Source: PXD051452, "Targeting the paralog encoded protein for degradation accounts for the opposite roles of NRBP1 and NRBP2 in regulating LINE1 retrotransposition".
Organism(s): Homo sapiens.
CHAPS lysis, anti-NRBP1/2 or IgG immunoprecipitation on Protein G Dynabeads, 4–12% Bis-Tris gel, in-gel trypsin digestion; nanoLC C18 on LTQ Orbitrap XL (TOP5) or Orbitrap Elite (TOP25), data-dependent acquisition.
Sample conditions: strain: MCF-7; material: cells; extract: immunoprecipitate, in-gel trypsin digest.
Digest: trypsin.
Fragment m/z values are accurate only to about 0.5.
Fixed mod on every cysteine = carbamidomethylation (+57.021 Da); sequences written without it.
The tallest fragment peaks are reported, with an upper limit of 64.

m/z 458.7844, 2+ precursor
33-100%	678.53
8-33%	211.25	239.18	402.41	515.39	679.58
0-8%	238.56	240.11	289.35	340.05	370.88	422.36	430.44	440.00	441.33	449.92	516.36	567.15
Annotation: y2 = 289.35 | y5 = 678.53 | b2 = 239.18 | a2 = 211.25 | y3 or b3 = 402.41 | y4 or b4 = 515.39 | prec-H2O^2 = 449.92 | y5 iso1 = 679.58
Best match: (+26)-LVYILNR - 80%
Measured neutral mass: 915.554 Da